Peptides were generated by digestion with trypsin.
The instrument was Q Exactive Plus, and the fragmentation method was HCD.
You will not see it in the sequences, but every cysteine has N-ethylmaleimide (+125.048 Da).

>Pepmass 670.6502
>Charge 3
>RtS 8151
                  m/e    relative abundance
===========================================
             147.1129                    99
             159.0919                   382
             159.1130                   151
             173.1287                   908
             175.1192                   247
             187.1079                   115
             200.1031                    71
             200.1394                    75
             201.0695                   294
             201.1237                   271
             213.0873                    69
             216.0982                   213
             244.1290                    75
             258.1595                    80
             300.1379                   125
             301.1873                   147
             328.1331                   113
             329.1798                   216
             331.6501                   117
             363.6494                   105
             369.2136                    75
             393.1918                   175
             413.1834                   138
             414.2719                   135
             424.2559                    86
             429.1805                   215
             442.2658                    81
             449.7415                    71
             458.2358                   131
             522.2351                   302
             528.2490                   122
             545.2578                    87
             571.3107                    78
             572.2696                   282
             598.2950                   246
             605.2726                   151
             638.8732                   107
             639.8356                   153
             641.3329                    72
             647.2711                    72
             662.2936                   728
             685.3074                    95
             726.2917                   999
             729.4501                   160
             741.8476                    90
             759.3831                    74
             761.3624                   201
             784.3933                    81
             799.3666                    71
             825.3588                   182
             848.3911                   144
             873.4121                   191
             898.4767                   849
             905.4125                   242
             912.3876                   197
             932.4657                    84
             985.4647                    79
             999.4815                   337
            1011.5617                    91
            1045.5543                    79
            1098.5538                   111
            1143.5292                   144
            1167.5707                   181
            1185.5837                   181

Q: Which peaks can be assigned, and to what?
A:
y1	175.1192
y3	393.1918
y4	522.2351
y6	726.2917
y6(2+)	363.6494
y7	825.3588
y7(2+)	413.1834
y8	912.3876
y12(2+)	685.3074
y13(2+)	741.8476
y15(2+)	905.4125
b2	201.1237
b3	429.1805
b4	528.2490
b5	641.3329
b8	999.4815
b9	1098.5538
b10	1185.5837
y4-CH4SO	458.2358
y5-CH4SO	605.2726
y6-CH4SO	662.2936
y6-CH4SO(2+)	331.6501
y7-CH4SO	761.3624
y8-CH4SO	848.3911
y15-CH4SO(2+)	873.4121
b10-H2O	1167.5707
a2	173.1287
VS-CO internal	159.1130
VS internal	187.1079
KD internal	244.1290
CV-CO internal	300.1379
CV internal	328.1331

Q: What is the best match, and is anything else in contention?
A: SLCVLKDDVSVGM(ox)EAM(ox)R
Match probability: 99%

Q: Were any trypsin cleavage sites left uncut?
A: Missed cleavage count: 1; located after K6.